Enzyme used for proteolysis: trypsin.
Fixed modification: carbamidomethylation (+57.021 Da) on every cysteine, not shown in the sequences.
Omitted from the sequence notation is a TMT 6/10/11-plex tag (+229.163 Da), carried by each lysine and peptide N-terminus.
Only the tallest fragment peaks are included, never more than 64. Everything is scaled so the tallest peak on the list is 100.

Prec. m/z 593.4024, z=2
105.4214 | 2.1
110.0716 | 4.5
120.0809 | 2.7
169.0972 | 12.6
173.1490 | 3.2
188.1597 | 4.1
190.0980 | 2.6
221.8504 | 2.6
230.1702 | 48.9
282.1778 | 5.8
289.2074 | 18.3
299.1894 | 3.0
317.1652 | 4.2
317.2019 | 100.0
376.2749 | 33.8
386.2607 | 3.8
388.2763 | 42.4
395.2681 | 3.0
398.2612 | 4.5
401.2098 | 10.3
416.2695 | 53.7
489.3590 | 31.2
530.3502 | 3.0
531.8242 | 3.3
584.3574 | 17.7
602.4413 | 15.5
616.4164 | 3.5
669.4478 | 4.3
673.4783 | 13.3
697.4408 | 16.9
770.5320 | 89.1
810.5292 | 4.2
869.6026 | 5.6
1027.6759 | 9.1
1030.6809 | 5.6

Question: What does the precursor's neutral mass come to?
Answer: Neutral mass: 1184.790 Da; formula: (m/z − 1.00728) × 2.

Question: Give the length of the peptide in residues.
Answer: It contains 7 residues.

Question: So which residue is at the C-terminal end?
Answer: Residue: lysine (K).

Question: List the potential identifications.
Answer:
* SVPAILK - 0.99

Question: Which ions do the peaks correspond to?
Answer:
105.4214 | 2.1 [unknown]
110.0716 | 4.5 [unknown]
120.0809 | 2.7 [unknown]
169.0972 | 12.6 [internal PA]
173.1490 | 3.2 [unknown]
188.1597 | 4.1 [unknown]
190.0980 | 2.6 [unknown]
221.8504 | 2.6 [unknown]
230.1702 | 48.9 [tag ion]
282.1778 | 5.8 [unknown]
289.2074 | 18.3 [a1]
299.1894 | 3.0 [unknown]
317.1652 | 4.2 [unknown]
317.2019 | 100.0 [b1]
376.2749 | 33.8 [y1]
386.2607 | 3.8 [unknown]
388.2763 | 42.4 [a2]
395.2681 | 3.0 [unknown]
398.2612 | 4.5 [b2-H2O]
401.2098 | 10.3 [unknown]
416.2695 | 53.7 [b2]
489.3590 | 31.2 [y2]
530.3502 | 3.0 [unknown]
531.8242 | 3.3 [unknown]
584.3574 | 17.7 [b4]
602.4413 | 15.5 [y3]
616.4164 | 3.5 [unknown]
669.4478 | 4.3 [a5]
673.4783 | 13.3 [y4]
697.4408 | 16.9 [b5]
770.5320 | 89.1 [y5]
810.5292 | 4.2 [b6]
869.6026 | 5.6 [y6]
1027.6759 | 9.1 [unknown]
1030.6809 | 5.6 [unknown]

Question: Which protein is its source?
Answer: Ribosyldihydronicotinamide dehydrogenase [quinone] (NQO2, P16083), residues 108 to 114.

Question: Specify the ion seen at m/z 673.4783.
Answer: The signal at m/z 673.4783 is annotated y4: the last 4 residues (AILK), charge 1+.

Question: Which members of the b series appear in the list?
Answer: b1, b2, b4, b5 and b6.